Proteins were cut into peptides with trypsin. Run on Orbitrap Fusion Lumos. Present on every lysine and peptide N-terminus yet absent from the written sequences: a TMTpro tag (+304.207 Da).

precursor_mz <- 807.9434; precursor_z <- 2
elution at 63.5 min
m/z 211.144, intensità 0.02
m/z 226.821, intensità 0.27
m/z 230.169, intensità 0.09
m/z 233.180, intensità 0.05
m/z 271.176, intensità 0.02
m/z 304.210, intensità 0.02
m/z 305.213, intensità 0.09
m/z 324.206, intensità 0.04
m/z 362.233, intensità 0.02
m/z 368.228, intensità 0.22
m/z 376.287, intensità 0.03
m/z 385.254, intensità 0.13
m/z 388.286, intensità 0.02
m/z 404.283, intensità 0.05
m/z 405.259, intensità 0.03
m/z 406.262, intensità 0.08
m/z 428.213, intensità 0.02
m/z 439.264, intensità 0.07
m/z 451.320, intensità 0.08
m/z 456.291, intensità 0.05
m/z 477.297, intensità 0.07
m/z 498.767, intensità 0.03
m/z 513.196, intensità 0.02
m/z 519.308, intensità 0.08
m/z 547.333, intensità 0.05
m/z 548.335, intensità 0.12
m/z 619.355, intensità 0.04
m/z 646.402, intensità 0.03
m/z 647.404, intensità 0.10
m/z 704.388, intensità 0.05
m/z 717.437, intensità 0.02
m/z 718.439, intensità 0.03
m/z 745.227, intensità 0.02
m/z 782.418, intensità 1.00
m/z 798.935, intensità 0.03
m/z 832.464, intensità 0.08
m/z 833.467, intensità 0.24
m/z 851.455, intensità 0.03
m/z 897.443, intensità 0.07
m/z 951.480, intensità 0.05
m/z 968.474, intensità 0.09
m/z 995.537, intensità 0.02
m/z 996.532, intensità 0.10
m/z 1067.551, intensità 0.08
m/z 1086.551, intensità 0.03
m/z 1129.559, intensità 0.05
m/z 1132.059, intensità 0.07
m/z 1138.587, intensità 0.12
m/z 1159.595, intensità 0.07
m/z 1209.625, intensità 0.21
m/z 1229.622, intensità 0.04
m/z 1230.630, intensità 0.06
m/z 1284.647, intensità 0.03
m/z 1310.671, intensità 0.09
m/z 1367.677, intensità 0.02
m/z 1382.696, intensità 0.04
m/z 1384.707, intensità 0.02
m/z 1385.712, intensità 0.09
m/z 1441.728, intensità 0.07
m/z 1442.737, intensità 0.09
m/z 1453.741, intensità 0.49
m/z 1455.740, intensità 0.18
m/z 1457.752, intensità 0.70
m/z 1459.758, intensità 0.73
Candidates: {"TAAVADYYAPIR": "secure"}
Mods: only the fixed ones | Mass error: -1.0 ppm | Intensity explained: 45% | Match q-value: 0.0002 | Residues the ladder does not order: P10-R12
Fragment ions:
211.144 int(PI)
271.176 y2-NH3
305.213 tag ion
368.228 y3-NH3
385.254 y3
406.262 b1
439.264 y4-NH3
456.291 y4
477.297 b2
513.196 int(ADYY)
548.335 b3
619.355 y5
647.404 b4
718.439 b5
782.418 y6
798.935 precursor-H2O^2
833.467 b6
897.443 y7
968.474 y8
996.532 b7
1067.551 y9
1138.587 y10
1159.595 b8
1209.625 y11
1230.630 b9